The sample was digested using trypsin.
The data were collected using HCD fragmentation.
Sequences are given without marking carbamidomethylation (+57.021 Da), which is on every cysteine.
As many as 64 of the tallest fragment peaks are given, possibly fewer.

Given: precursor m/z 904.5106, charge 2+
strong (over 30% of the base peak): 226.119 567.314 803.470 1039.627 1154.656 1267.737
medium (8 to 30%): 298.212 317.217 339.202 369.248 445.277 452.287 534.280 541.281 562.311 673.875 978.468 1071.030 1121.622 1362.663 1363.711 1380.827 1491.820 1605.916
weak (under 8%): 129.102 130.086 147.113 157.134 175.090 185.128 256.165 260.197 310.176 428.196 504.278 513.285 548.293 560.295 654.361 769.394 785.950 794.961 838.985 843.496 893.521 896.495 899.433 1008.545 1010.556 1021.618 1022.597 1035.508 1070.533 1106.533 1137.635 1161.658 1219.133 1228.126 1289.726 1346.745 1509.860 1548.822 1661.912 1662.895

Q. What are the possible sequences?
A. {"MAPQLIDPVRLEQGIK": "99%"}

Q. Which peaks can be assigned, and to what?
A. y1-H2O 129.10, y1-NH3 130.09, y1 147.11, a2 175.09, internal-PQ 226.12, y2 260.20, y3 317.22, internal-PQL 339.20, b4 428.20, y4 445.28, internal-PQLI 452.29, a5 513.29, b5 541.28, internal-PQLID 567.31, b6 654.36, b7 769.39, y14-NH3²⁺ 794.96, y14²⁺ 803.47, y15²⁺ 838.99, y7 843.50, y9-H2O 1021.62, y9-NH3 1022.60, y9 1039.63, b10 1121.62, y10-NH3 1137.64, y10 1154.66, y11 1267.74, y12 1380.83, b13 1491.82, b14 1548.82, y14 1605.92, b15 1661.91